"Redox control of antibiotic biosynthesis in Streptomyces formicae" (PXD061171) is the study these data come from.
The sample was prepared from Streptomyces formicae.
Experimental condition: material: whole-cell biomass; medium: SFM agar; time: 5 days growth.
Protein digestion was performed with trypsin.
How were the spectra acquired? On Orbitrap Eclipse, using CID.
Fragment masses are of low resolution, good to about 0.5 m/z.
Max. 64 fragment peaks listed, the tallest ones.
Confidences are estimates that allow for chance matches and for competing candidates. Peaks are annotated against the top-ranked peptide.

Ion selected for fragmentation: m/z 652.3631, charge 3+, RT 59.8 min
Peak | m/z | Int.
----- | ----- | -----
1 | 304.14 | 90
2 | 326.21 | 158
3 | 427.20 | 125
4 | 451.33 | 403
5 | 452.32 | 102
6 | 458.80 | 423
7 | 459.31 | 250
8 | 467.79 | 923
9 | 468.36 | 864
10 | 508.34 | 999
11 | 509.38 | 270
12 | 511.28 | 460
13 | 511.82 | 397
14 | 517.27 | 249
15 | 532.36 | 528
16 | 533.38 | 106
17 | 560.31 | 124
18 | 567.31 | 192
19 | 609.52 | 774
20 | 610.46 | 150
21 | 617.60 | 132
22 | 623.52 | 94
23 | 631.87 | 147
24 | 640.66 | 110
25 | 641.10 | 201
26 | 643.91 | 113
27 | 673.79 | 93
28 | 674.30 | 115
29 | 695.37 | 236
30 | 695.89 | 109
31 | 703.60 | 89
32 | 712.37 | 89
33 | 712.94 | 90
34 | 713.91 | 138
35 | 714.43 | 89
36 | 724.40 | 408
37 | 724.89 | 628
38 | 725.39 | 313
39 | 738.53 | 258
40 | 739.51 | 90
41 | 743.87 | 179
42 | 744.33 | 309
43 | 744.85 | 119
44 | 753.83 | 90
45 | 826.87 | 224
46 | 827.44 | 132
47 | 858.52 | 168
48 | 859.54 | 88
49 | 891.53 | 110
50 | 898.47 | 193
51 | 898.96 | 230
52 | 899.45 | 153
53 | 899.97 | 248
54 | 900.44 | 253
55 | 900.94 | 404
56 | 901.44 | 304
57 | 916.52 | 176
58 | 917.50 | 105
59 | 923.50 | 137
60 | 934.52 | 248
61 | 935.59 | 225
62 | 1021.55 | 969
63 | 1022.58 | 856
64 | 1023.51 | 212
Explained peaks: 508.34 y2, 1021.55 b7, 467.79 y6 2+, 609.52 b9 2+ or y3, 532.36 b3, 511.28 b7 2+, 724.40 b11 2+, 451.33 y1, 744.33 b5 or b12-H2O 2+, 509.38 y2 M+1, 738.53 y4, 934.52 y6, 858.52 b6, 533.38 b3 M+1, 452.32 y1 M+1, 673.79 b10 2+, 739.51 y4 M+1, 712.37 y10 2+, 859.54 b6 M+1
Peptide call: [TMTpro]-GAVPDNYPVETGK[TMTpro], probability 99%
Mods: a TMTpro tag on the N-terminus and a TMTpro tag on K13
Chemical formula: C75[13C]14H141N17[15N]4O27
Theoretical neutral mass: 1954.0657 Da
Precursor error: +0.9 ppm
Share of listed intensity explained: 42%
Bonds covered: 7 of 12
Protein match: Putative ABC transporter integral membrane protein (KY5_0645, A0A291Q2B4)
Neutral mass: 1954.067 Da
Order taken from the database: G1-V3, P4-N6, P8-V9